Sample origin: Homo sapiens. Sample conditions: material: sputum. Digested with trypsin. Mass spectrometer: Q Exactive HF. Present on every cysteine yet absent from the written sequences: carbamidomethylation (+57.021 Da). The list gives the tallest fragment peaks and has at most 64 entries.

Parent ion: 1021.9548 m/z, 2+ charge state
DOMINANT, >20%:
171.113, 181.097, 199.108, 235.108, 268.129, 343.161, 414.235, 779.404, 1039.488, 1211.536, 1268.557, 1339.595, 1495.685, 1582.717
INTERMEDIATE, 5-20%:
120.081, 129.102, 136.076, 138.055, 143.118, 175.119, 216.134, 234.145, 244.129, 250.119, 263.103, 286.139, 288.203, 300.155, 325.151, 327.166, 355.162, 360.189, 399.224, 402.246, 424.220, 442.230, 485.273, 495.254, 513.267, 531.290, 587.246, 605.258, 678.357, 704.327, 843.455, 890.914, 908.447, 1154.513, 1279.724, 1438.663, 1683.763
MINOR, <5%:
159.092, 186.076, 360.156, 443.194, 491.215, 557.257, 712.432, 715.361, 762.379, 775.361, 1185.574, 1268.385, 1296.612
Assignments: y1 +R at 175.119 | y2 +I at 288.203 | y3 +N at 402.246 | y4 +E at 531.290 | y5 +F at 678.357 | y6 +T at 779.404 | y7 +E at 908.447 | y8 +M at 1039.488 | y9 +D at 1154.513 | y10 +G at 1211.536 | y11 +G at 1268.557 | y12 +A at 1339.595 | y13 +V at 1438.663 | y14 +G at 1495.685 | y15 +S at 1582.717 | y16 +T at 1683.763 | y17^2 +P at 890.914 | b2 +DF at 263.103 | b3 +P at 360.156 | b6 +TSG at 605.258 | b7 +V at 704.327 | b8 +A at 775.361 | y6-NH3 at 762.379 | b4-H2O at 443.194 | b6-H2O at 587.246 | a2 at 235.108 | internal VA-CO at 143.118 | internal VA at 171.113 | internal PT-H2O at 181.097 | internal PT at 199.108 | internal SGV at 244.129 | internal PTS-H2O at 268.129 | internal PTS at 286.139 | internal PTSG at 343.161 | internal PTSGV at 442.230 | internal PTSGVA at 513.267 | imm(F) at 120.081
Rank 1: DFPTSGVAGGDMETFENIR
Conf.: 99%
Precursor mass error: -4.9 ppm
Matched intensity: 79%
Bonds covered: 17 of 18
Protein match: Mucin-5B (MUC5B, Q9HC84)
Residues: 1797-1815
Termini: one end was not made by the enzyme